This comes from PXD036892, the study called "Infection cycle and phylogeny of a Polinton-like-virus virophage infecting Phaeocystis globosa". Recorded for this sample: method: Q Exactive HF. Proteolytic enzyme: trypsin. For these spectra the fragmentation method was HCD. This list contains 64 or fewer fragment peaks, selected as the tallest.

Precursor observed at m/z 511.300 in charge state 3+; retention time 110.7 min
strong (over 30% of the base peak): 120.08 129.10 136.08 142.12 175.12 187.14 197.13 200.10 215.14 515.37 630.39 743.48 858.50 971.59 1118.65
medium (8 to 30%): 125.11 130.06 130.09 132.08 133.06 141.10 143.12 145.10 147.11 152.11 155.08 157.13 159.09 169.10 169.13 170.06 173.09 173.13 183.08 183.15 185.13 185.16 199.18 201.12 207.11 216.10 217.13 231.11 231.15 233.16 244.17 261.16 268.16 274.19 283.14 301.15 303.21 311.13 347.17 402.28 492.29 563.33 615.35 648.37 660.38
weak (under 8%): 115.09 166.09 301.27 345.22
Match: LTAQFLDLDIVKR
Confidence: very strong
PTMs: none
Elemental formula: C70H118N18O20
Monoisotopic mass: 1530.8770 Da
Cleavages seen: 9 of 12
Protein match: MIF4G domain-containing protein (PANT1444_LOCUS5558, A0A7S0HFH4)
Protein positions: 105-117
Precursor neutral mass: 1530.878 Da
Stretches of unproven order: L1-T2, A3-Q4, V11-K12
What each peak is: 175.12 -> y1, 402.28 -> y3, 515.37 -> y4, 630.39 -> y5, 743.48 -> y6, 858.50 -> y7, 971.59 -> y8, 1118.65 -> y9, 215.14 -> b2, 615.35 -> y10-NH3^2, 197.13 -> b2-H2O, 268.16 -> b3-H2O, 187.14 -> a2, 145.10 -> internal-TA-CO, 155.08 -> internal-TA-H2O, 173.09 -> internal-TA, 200.10 -> internal-AQ, 233.16 -> internal-FL-CO, 261.16 -> internal-FL, 283.14 -> internal-TAQ-H2O, 301.15 -> internal-TAQ, 347.17 -> internal-AQF, 120.08 -> immonium F